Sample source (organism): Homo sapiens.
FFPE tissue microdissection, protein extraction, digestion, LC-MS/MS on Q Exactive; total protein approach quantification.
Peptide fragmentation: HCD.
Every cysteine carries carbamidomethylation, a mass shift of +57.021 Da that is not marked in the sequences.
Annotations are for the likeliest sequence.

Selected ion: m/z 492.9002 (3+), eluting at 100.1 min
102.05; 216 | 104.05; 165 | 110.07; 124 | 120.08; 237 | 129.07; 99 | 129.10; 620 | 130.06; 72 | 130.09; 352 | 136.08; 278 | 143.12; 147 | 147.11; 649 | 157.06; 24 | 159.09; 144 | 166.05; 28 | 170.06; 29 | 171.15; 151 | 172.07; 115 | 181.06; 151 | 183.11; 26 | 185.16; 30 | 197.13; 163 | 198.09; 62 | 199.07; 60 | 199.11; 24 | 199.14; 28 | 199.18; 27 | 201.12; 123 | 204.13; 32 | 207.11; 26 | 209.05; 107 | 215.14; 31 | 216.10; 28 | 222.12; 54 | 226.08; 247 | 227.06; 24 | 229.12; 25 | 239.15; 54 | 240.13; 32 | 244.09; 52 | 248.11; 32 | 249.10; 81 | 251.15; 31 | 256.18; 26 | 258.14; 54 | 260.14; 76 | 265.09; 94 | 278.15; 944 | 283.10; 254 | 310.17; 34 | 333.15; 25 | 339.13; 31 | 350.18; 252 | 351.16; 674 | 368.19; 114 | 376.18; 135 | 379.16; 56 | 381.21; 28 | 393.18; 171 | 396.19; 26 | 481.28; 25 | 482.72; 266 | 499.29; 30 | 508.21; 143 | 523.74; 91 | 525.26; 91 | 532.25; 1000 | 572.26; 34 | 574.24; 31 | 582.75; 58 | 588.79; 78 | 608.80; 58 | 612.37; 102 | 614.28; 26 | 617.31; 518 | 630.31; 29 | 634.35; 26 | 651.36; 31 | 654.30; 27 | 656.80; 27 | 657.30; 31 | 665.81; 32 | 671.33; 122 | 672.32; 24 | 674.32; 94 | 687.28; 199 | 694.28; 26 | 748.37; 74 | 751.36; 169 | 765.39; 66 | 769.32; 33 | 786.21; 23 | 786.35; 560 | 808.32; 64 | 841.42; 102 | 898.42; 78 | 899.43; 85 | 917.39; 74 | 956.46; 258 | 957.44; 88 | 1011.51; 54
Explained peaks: 147.11 [y1], 278.15 [y2], 393.18 [y3], 508.21 [y4], 694.28 [y5], 482.72 [y7 2+], 532.25 [y8 2+], 588.79 [y9 2+], 617.31 [y10 2+], 674.32 [y11 2+], 244.09 [b2], 129.10 [y1-H2O], 130.09 [y1-NH3], 260.14 [y2-H2O], 339.13 [y5-NH3 2+], 523.74 [y8-NH3 2+], 665.81 [y11-NH3 2+], 226.08 [b2-H2O], 227.06 [b2-NH3], 283.10 [b3-H2O], 396.19 [b4-H2O], 651.36 [b6-H2O], 765.39 [b7-H2O], 102.05 [a1], 216.10 [a2], 172.07 [internal-NG], 256.18 [internal-VR], 104.05 [M immonium], 159.09 [W immonium]
Peptide candidates:
- ENGIVRNWDDMK: near certain, 99%
PTMs: none
Chemical formula: C62H97N19O21S
Calculated mass: 1475.6827 Da
Precursor mass error: -2.7 ppm
Intensity explained: 50%
Taxon: Homo sapiens
Observed mass: 1475.679 Da